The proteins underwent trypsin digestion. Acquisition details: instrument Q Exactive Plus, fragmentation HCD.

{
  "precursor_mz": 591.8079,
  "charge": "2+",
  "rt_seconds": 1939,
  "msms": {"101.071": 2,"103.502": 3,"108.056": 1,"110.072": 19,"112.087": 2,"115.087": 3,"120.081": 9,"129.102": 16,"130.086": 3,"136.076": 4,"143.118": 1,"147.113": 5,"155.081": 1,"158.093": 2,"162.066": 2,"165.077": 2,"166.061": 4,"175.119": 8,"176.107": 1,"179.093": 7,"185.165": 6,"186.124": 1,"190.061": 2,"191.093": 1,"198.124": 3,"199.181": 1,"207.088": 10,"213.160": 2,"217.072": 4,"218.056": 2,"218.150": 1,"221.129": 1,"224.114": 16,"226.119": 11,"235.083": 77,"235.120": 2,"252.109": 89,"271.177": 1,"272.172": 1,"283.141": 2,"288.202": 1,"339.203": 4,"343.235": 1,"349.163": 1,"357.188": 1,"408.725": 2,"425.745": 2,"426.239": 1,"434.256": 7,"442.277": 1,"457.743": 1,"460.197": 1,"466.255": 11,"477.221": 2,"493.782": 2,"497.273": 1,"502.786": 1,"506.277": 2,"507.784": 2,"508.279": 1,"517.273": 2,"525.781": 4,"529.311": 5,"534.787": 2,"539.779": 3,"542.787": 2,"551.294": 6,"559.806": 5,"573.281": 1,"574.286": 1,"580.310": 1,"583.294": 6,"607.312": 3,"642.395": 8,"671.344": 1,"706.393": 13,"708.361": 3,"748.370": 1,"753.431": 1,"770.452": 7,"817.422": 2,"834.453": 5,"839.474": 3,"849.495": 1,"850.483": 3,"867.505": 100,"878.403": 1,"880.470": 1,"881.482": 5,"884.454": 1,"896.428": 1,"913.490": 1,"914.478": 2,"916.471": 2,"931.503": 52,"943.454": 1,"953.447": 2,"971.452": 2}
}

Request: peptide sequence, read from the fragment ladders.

Precursor m/z = 591.8079, charge = 2+, neutral mass = 1181.601 Da.

We read the y series from the C-terminus, starting from water plus a proton (19.018):
y1 175.119: +156.101 = R
y2 288.202: +113.083 = L/I
y4 506.277: +218.075 = possibly A + M(+15.99), or M + S
y6 706.393: +200.116 = possibly L/I + S, or T + V
y7 834.453: +128.060 = Q
y8 931.503: +97.050 = P
Gap from the last y ion to MH+: 251.11 = possibly H + N

Reading the b ions from the N-terminus, with a proton (1.007) as the start:
b2 252.109: +251.102 = possibly H + N
b3 349.163: +97.054 = P
b4 477.221: +128.058 = Q
b ion 748.370: +271.149 = a stretch of undetermined residues
From the end of the b ladder to the whole peptide (MH+, less water): 416.23 = a stretch of undetermined residues

From b 748.370, y 506.277 and the neutral mass: 71.03 = A
From b 748.370, y 288.202 and the neutral mass: 147.04 = M(+15.99)

Combined: [gap 251.102]PQ[gap 200.116]AM[+15.9949]LR. These steps give only the mass of each gap. Any L could be I.

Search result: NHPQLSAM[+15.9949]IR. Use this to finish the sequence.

The gap of 251.102 is NH, calculated 251.102.
The gap of 200.116 is LS, calculated 200.116.
Total: 1181.598 Da calculated, 1181.601 Da from the precursor.

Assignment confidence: 99%
Peak labels: 101.071 (imm(Q)), 110.072 (imm(H)), 112.087 (imm(R-NH3)), 158.093 (y1-NH3+), 175.119 (y1+), 198.124 (int. PQ-CO), 224.114 (a2+), 226.119 (int. PQ), 235.083 (b2-NH3+), 235.120 (int. HP), 252.109 (b2+), 271.177 (y2-NH3+), 288.202 (y2+), 339.203 (int. PQL), 349.163 (b3+), 408.725 (y7-H2O++), 426.239 (int. PQLS), 434.256 (y8-CH4SO++), 442.277 (y4-CH4SO+), 457.743 (y8-NH3++), 460.197 (b4-NH3+), 466.255 (y8++), 477.221 (b4+), 497.273 (int. PQLSA), 502.786 (y9-CH4SO++), 506.277 (y4+), 525.781 (y9-H2O++), 529.311 (y5-CH4SO+), 534.787 (y9++), 559.806 (parent-CH4SO++), 573.281 (b5-NH3+), 583.294 (parent-NH3++), 642.395 (y6-CH4SO+), 706.393 (y6+), 748.370 (b7+), 770.452 (y7-CH4SO+), 817.422 (y7-NH3+), 834.453 (y7+), 867.505 (y8-CH4SO+), 913.490 (y8-H2O+), 914.478 (y8-NH3+), 931.503 (y8+)